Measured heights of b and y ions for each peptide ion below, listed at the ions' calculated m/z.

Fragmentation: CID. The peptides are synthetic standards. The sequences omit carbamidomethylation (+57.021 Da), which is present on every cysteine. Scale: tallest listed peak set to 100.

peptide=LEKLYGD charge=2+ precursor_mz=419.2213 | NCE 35
```
	134.045	4 y1
	191.066	10 y2
	243.134	34 b2
	352.703	2 b6²⁺
	354.130	8 y3
	362.679	1 y6²⁺
	371.229	3 b3
	467.214	5 y4
	484.313	7 b4
	595.309	100 y5
	647.376	15 b5
	704.398	9 b6
	724.351	29 y6
```

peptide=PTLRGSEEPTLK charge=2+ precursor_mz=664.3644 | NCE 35
```
	199.108	1 b2
	260.197	7 y2
	312.192	2 b3
	361.245	3 y3
	371.198	6 b7²⁺
	435.719	5 b8²⁺
	458.297	45 y4
	468.293	6 b4
	484.246	11 b9²⁺
	525.314	1 b5
	534.770	14 b10²⁺
	565.314	3 y10²⁺
	587.340	14 y5
	591.312	5 b11²⁺
	612.346	3 b6
	615.838	2 y11²⁺
	741.389	36 b7
	860.436	8 y8
	870.432	100 b8
	967.484	3 b9
	1068.532	19 b10
	1181.616	27 b11
```

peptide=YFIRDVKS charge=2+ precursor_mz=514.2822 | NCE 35
```
	234.145	6 y2
	311.139	15 b2
	333.213	42 y3
	348.179	1 b5²⁺
	359.216	2 y6²⁺
	424.223	1 b3
	432.751	4 y7²⁺
	448.240	5 y4
	461.761	30 b7²⁺
	580.324	3 b4
	604.341	5 y5
	695.351	100 b5
	717.425	12 y6
	794.420	62 b6
	864.494	2 y7
	922.515	2 b7
```

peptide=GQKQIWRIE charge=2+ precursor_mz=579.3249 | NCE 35
```
	186.087	6 b2
	221.624	1 b4²⁺
	261.145	6 y2
	302.166	1 y4²⁺
	314.182	4 b3
	358.708	3 y5²⁺
	371.206	4 b6²⁺
	417.246	33 y3
	422.737	3 y6²⁺
	442.241	29 b4
	449.256	30 b7²⁺
	486.785	83 y7²⁺
	505.798	78 b8²⁺
	550.814	47 y8²⁺
	555.325	51 b5
	603.325	66 y4
	716.409	65 y5
	741.404	19 b6
	844.468	100 y6
	897.505	13 b7
	972.562	18 y7
	1010.589	2 b8
```

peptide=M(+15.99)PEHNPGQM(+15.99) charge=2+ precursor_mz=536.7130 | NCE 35
```
	166.053	38 y1
	245.095	6 b2
	294.112	21 y2
	313.124	9 b5²⁺
	351.133	6 y3
	374.138	6 b3
	390.161	4 b7²⁺
	448.186	100 y4
	454.190	45 b8²⁺
	463.195	15 y8²⁺
	511.197	21 b4
	562.229	17 y5
	625.240	81 b5
	699.288	13 y6
	722.293	9 b6
	779.314	36 b7
	828.331	9 y7
	907.373	100 b8
	925.383	6 y8
```

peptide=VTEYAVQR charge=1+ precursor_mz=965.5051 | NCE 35
```
	303.178	1 y2
	330.166	2 b3
	402.246	4 y3
	473.283	2 y4
	493.229	1 b4
	564.266	17 b5
	636.346	100 y5
	663.335	7 b6
	765.389	9 y6
	791.393	3 b7
	866.437	2 y7
```

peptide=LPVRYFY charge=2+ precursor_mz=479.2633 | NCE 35
```
	182.081	11 y1
	211.144	4 b2
	329.150	3 y2
	388.726	11 b6²⁺
	422.721	100 y6²⁺
	466.314	3 b4
	629.377	5 b5
	648.314	6 y4
	747.382	17 y5
	776.445	25 b6
	844.435	15 y6
```